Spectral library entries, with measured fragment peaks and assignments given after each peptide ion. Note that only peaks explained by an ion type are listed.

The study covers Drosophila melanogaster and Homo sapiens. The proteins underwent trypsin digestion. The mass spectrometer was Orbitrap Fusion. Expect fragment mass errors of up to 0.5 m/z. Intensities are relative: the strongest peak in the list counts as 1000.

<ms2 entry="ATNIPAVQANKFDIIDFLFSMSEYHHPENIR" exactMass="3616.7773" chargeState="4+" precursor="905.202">
<ms2>
  <pt Mz="120.10" ab="34" label="imm(F)"/>
  <pt Mz="155.01" ab="34" label="b2-H2O"/>
  <pt Mz="173.04" ab="31" label="b2"/>
  <pt Mz="175.10" ab="33" label="y1"/>
  <pt Mz="269.09" ab="121" label="b3-H2O"/>
  <pt Mz="287.07" ab="191" label="b3"/>
  <pt Mz="372.14" ab="117" label="a4"/>
  <pt Mz="400.14" ab="73" label="b4"/>
  <pt Mz="401.08" ab="16" label="b4+i"/>
  <pt Mz="451.65" ab="23" label="y7^2"/>
  <pt Mz="628.24" ab="154" label="y5"/>
  <pt Mz="629.19" ab="50" label="y5+i"/>
  <pt Mz="641.25" ab="25" label="y10^2"/>
  <pt Mz="765.21" ab="81" label="y6"/>
  <pt Mz="766.25" ab="35" label="y6+i"/>
  <pt Mz="823.94" ab="100" label="y13^2"/>
  <pt Mz="953.94" ab="63" label="y15^2"/>
  <pt Mz="1068.41" ab="85" label="y17^2"/>
  <pt Mz="1073.69" ab="1000" label="y27^3"/>
  <pt Mz="1124.59" ab="22" label="y18^2"/>
</ms2>
</ms2>
Probability correct: 99%

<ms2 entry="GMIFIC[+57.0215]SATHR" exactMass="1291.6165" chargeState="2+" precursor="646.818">
<ms2>
  <pt Mz="120.00" ab="449" label="imm(F)"/>
  <pt Mz="157.00" ab="164" label="y1-H2O"/>
  <pt Mz="161.02" ab="158" label="a2"/>
  <pt Mz="170.98" ab="188" label="b2-H2O"/>
  <pt Mz="175.09" ab="505" label="y1"/>
  <pt Mz="189.03" ab="380" label="b2"/>
  <pt Mz="284.06" ab="189" label="b3-H2O"/>
  <pt Mz="294.12" ab="201" label="y2-H2O"/>
  <pt Mz="302.11" ab="449" label="b3"/>
  <pt Mz="413.09" ab="216" label="y3"/>
  <pt Mz="422.76" ab="224" label="y7^2"/>
  <pt Mz="449.06" ab="288" label="b4"/>
  <pt Mz="484.17" ab="200" label="y4"/>
  <pt Mz="496.26" ab="409" label="y8^2"/>
  <pt Mz="552.71" ab="360" label="y9^2"/>
  <pt Mz="562.18" ab="236" label="b5"/>
  <pt Mz="571.19" ab="444" label="y5"/>
  <pt Mz="618.34" ab="159" label="y10^2"/>
  <pt Mz="714.22" ab="164" label="y6-NH3"/>
  <pt Mz="731.20" ab="1000" label="y6"/>
  <pt Mz="732.28" ab="251" label="y6+i"/>
  <pt Mz="844.30" ab="970" label="y7"/>
  <pt Mz="845.24" ab="280" label="y7+i"/>
  <pt Mz="991.30" ab="722" label="y8"/>
  <pt Mz="992.27" ab="332" label="y8+i"/>
</ms2>
</ms2>
Probability correct: 99%

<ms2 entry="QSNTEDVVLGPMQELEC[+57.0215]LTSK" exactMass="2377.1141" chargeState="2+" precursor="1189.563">
<ms2>
  <pt Mz="129.07" ab="163" label="y1-H2O"/>
  <pt Mz="147.07" ab="140" label="y1"/>
  <pt Mz="216.10" ab="333" label="b2"/>
  <pt Mz="234.09" ab="268" label="y2"/>
  <pt Mz="313.08" ab="144" label="b3-NH3"/>
  <pt Mz="330.02" ab="184" label="b3"/>
  <pt Mz="335.14" ab="350" label="y3"/>
  <pt Mz="413.13" ab="264" label="b4-H2O"/>
  <pt Mz="414.07" ab="605" label="b4-NH3"/>
  <pt Mz="431.09" ab="148" label="b4"/>
  <pt Mz="448.24" ab="257" label="y4"/>
  <pt Mz="543.12" ab="476" label="b5-NH3"/>
  <pt Mz="544.18" ab="192" label="b5-NH3+i"/>
  <pt Mz="560.16" ab="240" label="b5"/>
  <pt Mz="608.22" ab="572" label="y5"/>
  <pt Mz="609.16" ab="188" label="y5+i"/>
  <pt Mz="657.18" ab="489" label="b6-H2O"/>
  <pt Mz="658.14" ab="1000" label="b6-NH3"/>
  <pt Mz="659.18" ab="436" label="b6-NH3+i"/>
  <pt Mz="675.16" ab="398" label="b6"/>
  <pt Mz="719.24" ab="133" label="y6-H2O"/>
  <pt Mz="737.19" ab="342" label="y6"/>
  <pt Mz="746.18" ab="246" label="a7"/>
  <pt Mz="756.28" ab="598" label="b7-H2O"/>
  <pt Mz="757.23" ab="864" label="b7-NH3"/>
  <pt Mz="758.24" ab="403" label="b7-NH3+i"/>
  <pt Mz="774.20" ab="408" label="b7"/>
  <pt Mz="845.25" ab="161" label="a8"/>
  <pt Mz="850.31" ab="221" label="y7"/>
  <pt Mz="855.27" ab="447" label="b8-H2O"/>
  <pt Mz="856.27" ab="667" label="b8-NH3"/>
  <pt Mz="857.29" ab="315" label="b8-NH3+i"/>
  <pt Mz="873.23" ab="533" label="b8"/>
  <pt Mz="874.32" ab="167" label="b8+i"/>
  <pt Mz="968.43" ab="302" label="b9-H2O"/>
  <pt Mz="969.26" ab="205" label="b9-H2O+i"/>
  <pt Mz="986.30" ab="206" label="b9"/>
  <pt Mz="1026.45" ab="169" label="b10-NH3"/>
  <pt Mz="1180.70" ab="343" label="precursor-H2O^2"/>
  <pt Mz="1335.48" ab="163" label="y11"/>
  <pt Mz="1336.65" ab="147" label="y11+i"/>
  <pt Mz="1392.55" ab="429" label="y12"/>
  <pt Mz="1393.59" ab="333" label="y12+i"/>
  <pt Mz="1505.71" ab="214" label="y13"/>
  <pt Mz="1506.53" ab="201" label="y13+i"/>
</ms2>
</ms2>
Probability correct: 99%

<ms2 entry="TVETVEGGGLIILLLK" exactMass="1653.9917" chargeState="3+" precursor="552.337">
<ms2>
  <pt Mz="128.98" ab="245" label="y1-H2O"/>
  <pt Mz="146.99" ab="307" label="y1"/>
  <pt Mz="173.11" ab="840" label="a2"/>
  <pt Mz="183.04" ab="88" label="b2-H2O"/>
  <pt Mz="201.06" ab="390" label="b2"/>
  <pt Mz="242.04" ab="125" label="y2-H2O"/>
  <pt Mz="260.13" ab="330" label="y2"/>
  <pt Mz="373.21" ab="209" label="y3"/>
  <pt Mz="387.05" ab="185" label="b8^2"/>
  <pt Mz="468.28" ab="90" label="y4-H2O"/>
  <pt Mz="486.22" ab="363" label="y4"/>
  <pt Mz="487.22" ab="149" label="y4+i"/>
  <pt Mz="599.31" ab="1000" label="y5"/>
  <pt Mz="600.20" ab="169" label="y5+i"/>
  <pt Mz="712.40" ab="717" label="y6"/>
  <pt Mz="713.34" ab="311" label="y6+i"/>
</ms2>
</ms2>
Probability correct: 99%

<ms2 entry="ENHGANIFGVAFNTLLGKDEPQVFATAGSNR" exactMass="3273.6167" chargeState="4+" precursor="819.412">
<ms2>
  <pt Mz="120.09" ab="786" label="imm(F)"/>
  <pt Mz="415.14" ab="183" label="y4-H2O"/>
  <pt Mz="433.18" ab="798" label="y4"/>
  <pt Mz="434.15" ab="259" label="y4+i"/>
  <pt Mz="442.20" ab="454" label="b8^2"/>
  <pt Mz="504.23" ab="554" label="y5"/>
  <pt Mz="505.25" ab="196" label="y5+i"/>
  <pt Mz="605.23" ab="1000" label="y6"/>
  <pt Mz="606.18" ab="418" label="y6+i"/>
  <pt Mz="676.28" ab="737" label="y7"/>
  <pt Mz="677.28" ab="254" label="y7+i"/>
  <pt Mz="719.30" ab="153" label="b7-NH3"/>
  <pt Mz="736.37" ab="396" label="b7"/>
  <pt Mz="788.96" ab="362" label="y15^2"/>
  <pt Mz="805.36" ab="162" label="y8-H2O"/>
  <pt Mz="823.36" ab="839" label="y8"/>
  <pt Mz="824.37" ab="429" label="y8+i"/>
  <pt Mz="845.55" ab="447" label="y16^2"/>
  <pt Mz="850.15" ab="138" label="b16^2"/>
  <pt Mz="883.36" ab="201" label="b8"/>
  <pt Mz="922.34" ab="366" label="y9"/>
  <pt Mz="923.27" ab="242" label="y9+i"/>
  <pt Mz="940.37" ab="252" label="b9"/>
  <pt Mz="941.32" ab="153" label="b9+i"/>
  <pt Mz="952.61" ab="240" label="y18^2"/>
  <pt Mz="1009.62" ab="238" label="y19^2"/>
  <pt Mz="1039.40" ab="317" label="b10"/>
  <pt Mz="1040.39" ab="158" label="b10+i"/>
  <pt Mz="1055.60" ab="198" label="b20-H2O^2"/>
  <pt Mz="1064.64" ab="593" label="b20^2"/>
  <pt Mz="1110.48" ab="330" label="b11"/>
  <pt Mz="1111.41" ab="178" label="b11+i"/>
  <pt Mz="1118.74" ab="145" label="y21^2"/>
  <pt Mz="1147.52" ab="251" label="y11"/>
  <pt Mz="1148.50" ab="144" label="y11+i"/>
  <pt Mz="1177.31" ab="289" label="b22^2"/>
</ms2>
</ms2>
Probability correct: 99%